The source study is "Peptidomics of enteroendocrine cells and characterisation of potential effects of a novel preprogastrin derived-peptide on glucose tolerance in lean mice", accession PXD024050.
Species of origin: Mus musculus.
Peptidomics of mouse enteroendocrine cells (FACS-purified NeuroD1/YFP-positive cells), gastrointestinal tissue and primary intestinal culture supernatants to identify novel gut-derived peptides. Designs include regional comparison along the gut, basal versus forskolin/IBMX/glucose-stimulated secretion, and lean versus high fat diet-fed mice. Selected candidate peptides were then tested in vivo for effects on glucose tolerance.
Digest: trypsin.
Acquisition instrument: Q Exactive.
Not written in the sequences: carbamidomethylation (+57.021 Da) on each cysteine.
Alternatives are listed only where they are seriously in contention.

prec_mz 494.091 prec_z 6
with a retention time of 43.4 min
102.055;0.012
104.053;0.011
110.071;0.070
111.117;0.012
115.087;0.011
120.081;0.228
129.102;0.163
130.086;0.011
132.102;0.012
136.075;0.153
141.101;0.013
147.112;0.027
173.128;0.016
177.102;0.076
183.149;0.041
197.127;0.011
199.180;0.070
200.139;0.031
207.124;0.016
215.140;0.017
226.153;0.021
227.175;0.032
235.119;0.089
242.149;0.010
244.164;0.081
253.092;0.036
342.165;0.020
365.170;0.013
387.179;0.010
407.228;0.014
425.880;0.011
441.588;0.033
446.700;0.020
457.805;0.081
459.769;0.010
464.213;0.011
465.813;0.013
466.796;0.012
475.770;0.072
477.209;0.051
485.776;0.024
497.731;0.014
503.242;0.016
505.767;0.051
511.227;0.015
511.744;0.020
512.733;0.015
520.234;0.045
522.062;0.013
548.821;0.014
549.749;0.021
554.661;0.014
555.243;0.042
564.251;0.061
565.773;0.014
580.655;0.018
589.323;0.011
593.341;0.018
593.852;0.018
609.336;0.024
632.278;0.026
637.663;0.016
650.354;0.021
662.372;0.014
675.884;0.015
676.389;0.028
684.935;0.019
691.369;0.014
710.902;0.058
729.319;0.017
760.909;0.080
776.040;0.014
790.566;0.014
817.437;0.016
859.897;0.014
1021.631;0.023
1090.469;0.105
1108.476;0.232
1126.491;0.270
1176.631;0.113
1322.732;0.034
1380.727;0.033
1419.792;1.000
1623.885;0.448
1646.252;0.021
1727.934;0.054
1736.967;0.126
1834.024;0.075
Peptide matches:
#1 ELHDPHYFSPIGFPHKRPHFLYPK 0.99
Elemental formula: C144H199N37O32
Calculated monoisotopic mass: 2958.5082 Da
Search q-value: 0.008
Neutral mass: 2958.502 Da
Fragment matches:
a1: 102.055
imm(H): 110.071
imm(F): 120.081
y1-H2O: 129.102
y1-NH3: 130.086
imm(Y): 136.075
y1: 147.112
internal-PH-CO: 207.124
a2: 215.140
y2-H2O: 226.153
internal-PH: 235.119
y2: 244.164
internal-HD: 253.092
b6++: 365.170
y3: 407.228
y10+++: 441.588
b7++: 446.700
b4-H2O: 477.209
b8-H2O++: 511.227
b8++: 520.234
y9++: 593.341
internal-PHYFS: 632.278
y5-NH3: 650.354
b6: 729.319
b9-H2O: 1108.476
b9: 1126.491
y10: 1322.732
y11: 1419.792
y13: 1623.885
y14: 1736.967
y15: 1834.024